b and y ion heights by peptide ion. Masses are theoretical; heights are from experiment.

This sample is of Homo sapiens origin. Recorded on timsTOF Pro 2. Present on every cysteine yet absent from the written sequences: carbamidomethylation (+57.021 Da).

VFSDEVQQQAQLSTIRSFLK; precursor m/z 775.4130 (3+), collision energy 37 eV
  824.462:100 "y14^2"
  1039.547:84 "y18^2"
  951.562:69 "y8"
  996.031:68 "y17^2"
  873.997:66 "y15^2"
  334.176:65 "b3"
  532.827:54 "y9^2"
  1391.801:52 "y12"
  938.518:51 "y16^2"
  696.404:49 "y12^2"
  1260.585:49 "b11"
  596.856:44 "y10^2"
  1113.082:44 "y19^2"
  677.314:43 "b6"
  760.433:42 "y13^2"
  247.144:41 "b2"
  805.373:39 "b7"
  578.246:38 "b5"
  763.482:38 "y6"
  1263.742:37 "y11"
  864.530:32 "y7"
  632.375:32 "y11^2"
  449.203:28 "b4"
  476.285:27 "y8^2"
  933.431:27 "b8"
  1192.705:23 "y10"
  650.398:20 "y5"
  1064.646:18 "y9"

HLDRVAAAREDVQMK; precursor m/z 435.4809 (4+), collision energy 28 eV
  278.153:100 "y2"
  251.150:66 "b2"
  346.696:65 "b6^2"
  731.381:65 "b13^2"
  495.783:64 "b9^2"
  749.350:60 "y6"
  366.177:54 "b3"
  763.421:53 "b7"
  1047.525:53 "y9"
  617.818:52 "b11^2"
  620.307:50 "y5"
  621.347:40 "b5"
  488.748:36 "y8^2"
  560.305:33 "b10^2"
  687.370:31 "y12^2"
  505.280:24 "y4"
  692.384:23 "b6"
  609.319:12 "y11^2"
  667.352:7 "b12^2"

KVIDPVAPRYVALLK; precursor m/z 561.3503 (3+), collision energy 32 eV
  613.885:100 "y11^2"
  671.398:51 "y12^2"
  727.940:50 "y13^2"
  480.305:40 "y8^2"
  777.474:30 "y14^2"
  373.281:30 "y3"
  260.197:29 "y2"
  711.927:28 "b13^2"
  862.551:27 "y7"
  655.385:25 "b12^2"
  228.171:23 "b2"
  723.440:23 "b7"
  959.604:22 "y8"
  1129.709:22 "y10"
  652.403:21 "b6"
  1226.762:21 "y11"
  570.332:19 "b10^2"
  341.255:17 "b3"
  456.282:14 "b4"
  1030.641:13 "y9"
  706.450:9 "y6"
  1309.763:6 "b12"
  444.318:3 "y4"

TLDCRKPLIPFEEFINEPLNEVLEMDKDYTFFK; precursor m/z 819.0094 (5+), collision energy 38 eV
  873.948:100 "b14^2"
  946.461:88 "y15^2"
  800.414:73 "b13^2"
  987.511:69 "b16^2"
  994.987:57 "y16^2"
  705.361:55 "y5"
  889.919:54 "y14^2"
  1173.072:47 "y19^2"
  820.388:44 "y6"
  768.376:42 "y12^2"
  1059.509:40 "y17^2"
  441.250:39 "y3"
  871.445:38 "b7"
  1052.033:36 "b17^2"
  930.490:35 "b15^2"
  718.842:33 "y11^2"
  1097.614:33 "b9"
  330.166:32 "b3"
  984.530:32 "b8"
  542.297:31 "y4"
  1116.530:29 "y18^2"
  646.298:29 "b5"
  1063.510:28 "y8"
  774.393:27 "b6"
  832.897:27 "y13^2"
  1246.606:26 "y20^2"
  735.892:26 "b12^2"
  1194.550:23 "y9"
  1323.593:22 "y10"
  597.837:22 "b10^2"
  1599.820:21 "b13"
  671.371:21 "b11^2"
  1535.745:20 "y12"
  948.483:13 "y7"
  1436.677:12 "y11"
  549.310:10 "b9^2"
  1194.666:4 "b10"

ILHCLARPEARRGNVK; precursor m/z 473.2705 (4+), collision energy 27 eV
  683.905:100 "y12^2"
  400.746:91 "y7^2"
  513.794:91 "y9^2"
  573.347:86 "y5"
  763.920:60 "y13^2"
  524.265:59 "b4"
  1026.580:12 "y9"

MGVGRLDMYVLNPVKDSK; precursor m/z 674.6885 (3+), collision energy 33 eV
  673.388:100 "y6"
  787.431:71 "y7"
  618.317:63 "b11^2"
  394.219:58 "y7^2"
  500.295:58 "y9^2"
  675.339:53 "b12^2"
  430.710:52 "b8^2"
  894.960:48 "b16^2"
  999.583:47 "y9"
  234.145:46 "y2"
  860.412:44 "b8"
  501.260:43 "b5"
  337.198:42 "y6^2"
  349.172:38 "y3"
  512.241:36 "b9^2"
  729.371:34 "b7"
  946.009:33 "y17^2"
  1023.475:30 "b9"
  773.399:28 "b14^2"
  561.775:28 "b10^2"
  477.267:27 "y4"
  900.515:27 "y8"
  1235.628:26 "b11"
  1122.543:18 "b10"

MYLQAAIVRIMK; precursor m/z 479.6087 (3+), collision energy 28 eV
  571.858:100 "y10^2"
  380.249:89 "y6^2"
  451.286:79 "y8^2"
  515.315:75 "y9^2"
  295.111:74 "b2"
  901.565:67 "y8"
  536.254:67 "b4"
  653.389:64 "y11^2"
  830.528:62 "y7"
  759.491:55 "y6"
  1029.624:52 "y9"
  278.153:47 "y2"
  646.407:36 "y5"
  547.338:34 "y4"

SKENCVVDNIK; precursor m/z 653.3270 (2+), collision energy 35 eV
  489.267:100 "y4"
  1090.520:85 "y9"
  374.240:81 "y3"
  847.434:81 "y7"
  687.404:79 "y6"
  588.335:78 "y5"
  961.477:75 "y8"
  718.319:63 "b6"
  459.220:55 "b4"
  345.177:51 "b3"
  1046.457:46 "b9"

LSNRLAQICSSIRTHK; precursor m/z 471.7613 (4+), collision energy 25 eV
  494.753:100 "y8^2"
  551.295:95 "y9^2"
  783.447:73 "b7"
  828.469:72 "y7"
  528.785:71 "b9^2"
  672.359:70 "b12^2"
  584.351:68 "b5"
  615.325:64 "y10^2"
  741.437:62 "y6"
  988.499:62 "y8"
  655.389:57 "b6"
  650.843:55 "y11^2"
  842.457:50 "y14^2"
  471.267:45 "b4"
  1101.583:38 "y9"
  1343.710:34 "b12"
  615.817:7 "b11^2"

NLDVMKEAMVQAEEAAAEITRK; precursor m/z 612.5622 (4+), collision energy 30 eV
  788.462:100 "y7"
  566.280:85 "b10^2"
  708.378:84 "y13^2"
  559.296:75 "y10^2"
  494.775:65 "y9^2"
  809.417:64 "y15^2"
  901.427:64 "b17^2"
  773.898:62 "y14^2"
  859.500:62 "y8"
  415.707:61 "b7^2"
  517.346:61 "y4"
  359.216:60 "y6^2"
  1032.485:59 "b9"
  442.230:57 "b4"
  873.938:57 "y16^2"
  343.161:56 "b3"
  794.871:51 "b14^2"
  901.445:48 "b8"
  646.388:46 "y5"
  658.844:44 "y12^2"
  1188.622:44 "y11"
  430.253:42 "y8^2"
  1259.612:40 "b11"
  988.542:36 "y9"
  404.262:35 "y3"
  1117.585:35 "y10"
  937.986:33 "y17^2"
  717.425:28 "y6"
  1131.554:23 "b10"
  594.815:20 "y11^2"

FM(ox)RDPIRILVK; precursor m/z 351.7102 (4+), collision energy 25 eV
  466.742:100 "b7^2"
  477.311:87 "y8^2"
  523.284:85 "b8^2"
  451.212:76 "b3"
  628.450:62 "y5"
  776.376:52 "b6"
  246.181:40 "y2"
  359.265:7 "y3"

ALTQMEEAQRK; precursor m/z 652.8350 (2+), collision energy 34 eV
  1120.542:100 "y9"
  874.398:94 "b8"
  414.235:93 "b4"
  891.435:92 "y7"
  760.395:82 "y6"
  631.352:72 "y5"
  1019.494:70 "y8"
  502.310:68 "y4"
  803.360:60 "b7"

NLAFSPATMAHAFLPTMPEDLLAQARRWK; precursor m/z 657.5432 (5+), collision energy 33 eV
  628.865:100 "y10^2"
  741.912:61 "y12^2"
  857.956:56 "y14^2"
  299.171:50 "b3"
  533.272:49 "b5"
  489.293:46 "y3"
  835.922:45 "b16^2"
  802.409:41 "b8"
  736.871:41 "b14^2"
  1176.126:38 "y20^2"
  807.433:37 "y13^2"
  1472.735:37 "b14"
  458.267:36 "y7^2"
  693.386:36 "y11^2"
  915.527:27 "y7"
  906.483:25 "y15^2"
  228.134:25 "b2"
  680.329:22 "b13^2"
  1036.559:16 "y17^2"